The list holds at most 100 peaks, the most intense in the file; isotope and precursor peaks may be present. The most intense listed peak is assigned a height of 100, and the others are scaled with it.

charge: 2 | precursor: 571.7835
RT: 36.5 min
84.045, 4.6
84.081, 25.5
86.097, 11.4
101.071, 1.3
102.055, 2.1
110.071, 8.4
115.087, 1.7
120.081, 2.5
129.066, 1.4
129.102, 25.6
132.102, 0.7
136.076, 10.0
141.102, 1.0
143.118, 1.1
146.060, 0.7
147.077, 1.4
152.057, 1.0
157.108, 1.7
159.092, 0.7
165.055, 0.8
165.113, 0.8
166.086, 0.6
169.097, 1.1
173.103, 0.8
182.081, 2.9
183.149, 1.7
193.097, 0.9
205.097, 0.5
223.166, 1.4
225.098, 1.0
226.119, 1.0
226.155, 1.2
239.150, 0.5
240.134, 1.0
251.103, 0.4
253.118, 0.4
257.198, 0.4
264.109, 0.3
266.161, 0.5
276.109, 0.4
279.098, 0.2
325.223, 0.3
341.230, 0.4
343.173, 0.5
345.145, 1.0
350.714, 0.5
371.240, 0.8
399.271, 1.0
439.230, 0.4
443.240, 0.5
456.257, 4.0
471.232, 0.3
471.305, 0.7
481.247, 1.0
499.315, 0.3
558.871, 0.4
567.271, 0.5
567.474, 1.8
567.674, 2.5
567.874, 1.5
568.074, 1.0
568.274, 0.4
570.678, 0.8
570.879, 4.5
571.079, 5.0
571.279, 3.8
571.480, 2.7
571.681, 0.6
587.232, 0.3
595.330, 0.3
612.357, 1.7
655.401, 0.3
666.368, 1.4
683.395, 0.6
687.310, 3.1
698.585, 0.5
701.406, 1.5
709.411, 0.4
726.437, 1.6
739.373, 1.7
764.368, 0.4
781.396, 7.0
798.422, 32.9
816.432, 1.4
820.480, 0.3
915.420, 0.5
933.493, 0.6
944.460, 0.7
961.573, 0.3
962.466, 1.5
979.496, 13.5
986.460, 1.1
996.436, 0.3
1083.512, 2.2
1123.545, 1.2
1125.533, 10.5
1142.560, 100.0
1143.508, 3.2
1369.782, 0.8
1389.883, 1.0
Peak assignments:
| m/z | ion |
|---|---|
| 1142.560 | precursor |
| 798.422 | b7 |
| 86.097 | immonium L/I |
| 136.076 | immonium Y |
| 781.396 | b7-NH3 |
| 456.257 | b4 |
| 687.310 | y5 |
| 182.081 | y1 |
| 612.357 | b5 |
| 666.368 | b6-NH3 |
| 986.460 | y8 |
| 345.145 | y2 |
| 481.247 | b8²⁺ |
| 944.460 | b8-NH3 |
| 683.395 | b6 |
| 343.173 | int DRA |
| 915.420 | y7 |
| 439.230 | b4-NH3 |
| 341.230 | b3 |
| 595.330 | b5-NH3 |
| 655.401 | a6 |
Proposed sequence: RAIDRADYY
Posterior probability: 0.99
Modifications: none | Calculated mass: 1141.5516 Da | Precursor mass error: +0.7 ppm | Share of listed intensity explained: 52% | Bonds covered: 8 of 8

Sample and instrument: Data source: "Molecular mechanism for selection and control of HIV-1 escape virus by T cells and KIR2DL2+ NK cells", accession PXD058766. Species in the dataset: Homo sapiens and Human immunodeficiency virus 1. Recorded for this sample: strain: CD4.221-C*12:02; material: B lymphoblastoid cells; treatment: HIV-1 NL4-3 PolV472A infection; genotype: virus Pol V472A mutant; time: 3 days post infection; extract: HLA class I peptides (W6/32 immunoprecipitation); fraction: even fraction pool. A protease was not used on the sample before the peptides were measured. The mass spectrometer used for acquisition was Q Exactive HF.